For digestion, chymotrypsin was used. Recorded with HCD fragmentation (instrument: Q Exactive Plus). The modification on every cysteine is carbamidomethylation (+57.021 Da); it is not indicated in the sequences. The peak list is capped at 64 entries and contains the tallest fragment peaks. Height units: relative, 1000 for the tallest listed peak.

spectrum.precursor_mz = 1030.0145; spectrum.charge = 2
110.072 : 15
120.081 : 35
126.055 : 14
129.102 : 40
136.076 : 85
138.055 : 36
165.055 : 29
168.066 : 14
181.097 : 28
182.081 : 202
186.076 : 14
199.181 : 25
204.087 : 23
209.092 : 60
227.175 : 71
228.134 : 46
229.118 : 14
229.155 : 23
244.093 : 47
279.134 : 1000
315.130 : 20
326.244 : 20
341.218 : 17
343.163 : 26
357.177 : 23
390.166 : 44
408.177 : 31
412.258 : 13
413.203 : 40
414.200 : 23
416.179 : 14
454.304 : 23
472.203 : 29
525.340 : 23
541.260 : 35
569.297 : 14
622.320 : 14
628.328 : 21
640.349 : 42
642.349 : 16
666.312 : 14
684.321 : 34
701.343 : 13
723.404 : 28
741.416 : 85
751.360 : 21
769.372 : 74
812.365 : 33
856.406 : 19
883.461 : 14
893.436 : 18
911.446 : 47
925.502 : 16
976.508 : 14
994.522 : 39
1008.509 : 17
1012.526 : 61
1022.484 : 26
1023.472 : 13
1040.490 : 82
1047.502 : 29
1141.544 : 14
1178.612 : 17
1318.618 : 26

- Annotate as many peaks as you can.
  - imm Y, 136.08
- y1, 182.08
- a2, 199.18
- b2, 227.18
- int. VQ, 228.13
- int. ID, 229.12
- int. DQ, 244.09
- y2, 279.13
- int. QAD, 315.13
- b3, 326.24
- int. LVQ, 341.22
- int. DQV, 343.16
- int. IDQ, 357.18
- y3-H2O, 390.17
- y3, 408.18
- int. LVQA, 412.26
- int. PSID, 413.20
- int. VQAD, 414.20
- int. QADT, 416.18
- b4, 454.30
- int. DQVE, 472.20
- b5, 525.34
- int. PSIDQ, 541.26
- int. PSSPSI, 569.30
- b7-H2O, 723.40
- b7, 741.42
- b9, 925.50
- b10-H2O, 994.52
- b10, 1012.53
- y9, 1047.50
- b12-H2O, 1178.61
- y12, 1318.62

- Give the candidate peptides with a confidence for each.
    ILVQADTPSSPSIDQVEPY	0.99